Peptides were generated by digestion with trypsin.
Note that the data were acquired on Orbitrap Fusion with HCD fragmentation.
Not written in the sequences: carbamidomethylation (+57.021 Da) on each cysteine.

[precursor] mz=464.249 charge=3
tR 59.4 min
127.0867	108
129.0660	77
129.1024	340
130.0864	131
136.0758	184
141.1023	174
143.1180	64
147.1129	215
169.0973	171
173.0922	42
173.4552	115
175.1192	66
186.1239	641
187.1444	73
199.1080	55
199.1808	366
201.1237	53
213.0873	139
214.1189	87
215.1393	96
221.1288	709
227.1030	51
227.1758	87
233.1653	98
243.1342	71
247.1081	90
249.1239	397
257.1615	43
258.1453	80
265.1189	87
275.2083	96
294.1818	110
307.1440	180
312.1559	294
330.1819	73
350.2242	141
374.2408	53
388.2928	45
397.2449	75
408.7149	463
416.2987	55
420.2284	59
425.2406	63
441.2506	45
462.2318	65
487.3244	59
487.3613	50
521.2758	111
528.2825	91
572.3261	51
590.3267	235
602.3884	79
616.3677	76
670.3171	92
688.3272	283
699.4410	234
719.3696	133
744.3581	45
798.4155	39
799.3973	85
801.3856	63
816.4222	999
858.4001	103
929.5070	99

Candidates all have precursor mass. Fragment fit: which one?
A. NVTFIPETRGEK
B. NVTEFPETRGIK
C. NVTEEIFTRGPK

A. A count of matched b and y ions gives 8 for A, 3 for B and 2 for C.

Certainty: 0.99
Assignments: 129.1024 y(1)-H2O | 130.0864 y(1)-NH3 | 147.1129 y(1) | 186.1239 a(2) | 214.1189 b(2) | 258.1453 y(2)-H2O | 408.7149 y(7)(2+) | 462.2318 b(4) | 521.2758 b(9)-NH3(2+) | 590.3267 y(5) | 670.3171 internal-PETRGE | 719.3696 y(6) | 798.4155 y(7)-H2O | 799.3973 y(7)-NH3 | 816.4222 y(7) | 929.5070 y(8)
Another precursor seems to contribute: AGGSESFFK (2+), giving 129.0660 b(2) | 294.1818 y(2) | 441.2506 y(3) | 528.2825 y(4) | 744.3581 y(6) | 858.4001 y(8)